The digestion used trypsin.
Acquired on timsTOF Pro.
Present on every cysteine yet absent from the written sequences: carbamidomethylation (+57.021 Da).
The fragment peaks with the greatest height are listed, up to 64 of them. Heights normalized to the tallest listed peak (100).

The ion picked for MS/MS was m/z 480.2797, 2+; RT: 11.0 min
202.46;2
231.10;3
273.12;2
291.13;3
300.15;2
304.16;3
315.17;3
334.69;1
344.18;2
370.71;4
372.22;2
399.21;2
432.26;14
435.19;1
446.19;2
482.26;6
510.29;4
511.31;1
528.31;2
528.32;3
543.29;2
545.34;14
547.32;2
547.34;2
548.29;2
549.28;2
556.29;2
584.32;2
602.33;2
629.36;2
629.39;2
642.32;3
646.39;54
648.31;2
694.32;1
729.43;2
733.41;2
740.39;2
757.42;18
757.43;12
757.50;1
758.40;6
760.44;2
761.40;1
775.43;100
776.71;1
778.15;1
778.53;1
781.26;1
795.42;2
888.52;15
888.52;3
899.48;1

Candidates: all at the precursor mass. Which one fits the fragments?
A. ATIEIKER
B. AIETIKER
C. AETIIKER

Candidate B. Compare the matched b and y ions: 5 for A, 7 for B and 5 for C.

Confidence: 0.99
Assigned peaks: y6 = 775.43, y5 = 646.39, y6-H2O = 757.42, y7 = 888.52, y4 = 545.34, y3 = 432.26, y6-NH3 = 758.40, b5-H2O = 510.29, y2 = 304.16, int(ET) = 231.10, y5-NH3 = 629.36, int(IET) = 344.18, b5 = 528.31